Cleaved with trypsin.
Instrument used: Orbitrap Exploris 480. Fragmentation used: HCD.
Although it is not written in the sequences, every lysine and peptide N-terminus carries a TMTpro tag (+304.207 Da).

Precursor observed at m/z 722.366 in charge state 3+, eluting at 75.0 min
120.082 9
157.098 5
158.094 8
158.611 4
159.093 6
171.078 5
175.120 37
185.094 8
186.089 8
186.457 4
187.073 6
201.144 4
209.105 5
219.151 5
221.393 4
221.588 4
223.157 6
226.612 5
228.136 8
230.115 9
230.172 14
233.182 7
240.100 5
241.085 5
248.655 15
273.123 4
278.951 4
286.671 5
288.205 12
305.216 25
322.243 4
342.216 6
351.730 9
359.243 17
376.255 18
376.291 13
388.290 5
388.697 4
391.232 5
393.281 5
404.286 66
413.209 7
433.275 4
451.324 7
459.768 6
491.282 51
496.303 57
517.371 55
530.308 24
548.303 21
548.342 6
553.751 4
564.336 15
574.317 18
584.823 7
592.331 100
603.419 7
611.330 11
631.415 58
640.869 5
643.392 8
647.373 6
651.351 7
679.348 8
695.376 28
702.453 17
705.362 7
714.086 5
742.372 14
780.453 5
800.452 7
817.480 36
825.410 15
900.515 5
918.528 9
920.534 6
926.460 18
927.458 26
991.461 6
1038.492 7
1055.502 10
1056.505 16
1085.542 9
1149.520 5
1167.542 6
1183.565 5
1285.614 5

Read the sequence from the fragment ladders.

For the precursor at m/z 722.366 in charge state 3+, the neutral mass is 2164.076 Da.

Reading the y ions from the C-terminus, with water plus a proton (19.018) as the start:
y1 175.120: +156.102 = R
y2 288.205: +113.085 = L/I
y3 359.243: +71.038 = A
y4 496.303: +137.060 = H
y5 611.330: +115.027 = D
y6 742.372: +131.042 = M
Mass difference, last y ion to MH+: 1422.71 = a stretch of undetermined residues

With a proton (1.007) as the starting point, the b ladder from the N-terminus reads:
b1 404.286: +403.279 = V with the terminal +304.21
b2 517.371: +113.085 = L/I
b3 631.415: +114.044 = N
b4 702.453: +71.038 = A
b5 817.480: +115.027 = D
b6 918.528: +101.048 = T

b 918.528 plus y 742.372 differs from the neutral mass plus two protons by 505.19 = a stretch of undetermined residues

What the steps support is VLNADT[505.19]MDHALR; they leave the rest open. L is written for L/I.

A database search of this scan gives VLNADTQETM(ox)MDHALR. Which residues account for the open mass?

Gap 505.19 -> QETM(ox) (505.184)
Total: 2164.058 Da calculated, 2164.076 Da from the precursor.

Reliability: near certain, 98%
Fragment annotation: 158.094 [y1-NH3], 175.120 [y1], 248.655 [y4++], 288.205 [y2], 305.216 [tag ion], 342.216 [y3-NH3], 359.243 [y3], 376.291 [a1], 404.286 [b1], 496.303 [y4], 517.371 [b2], 603.419 [a3], 611.330 [y5], 631.415 [b3], 702.453 [b4], 742.372 [y6], 800.452 [b5-NH3], 817.480 [b5], 825.410 [y7-CH4SO], 900.515 [b6-H2O], 918.528 [b6], 926.460 [y8-CH4SO], 1055.502 [y9-CH4SO], 1183.565 [y10-CH4SO]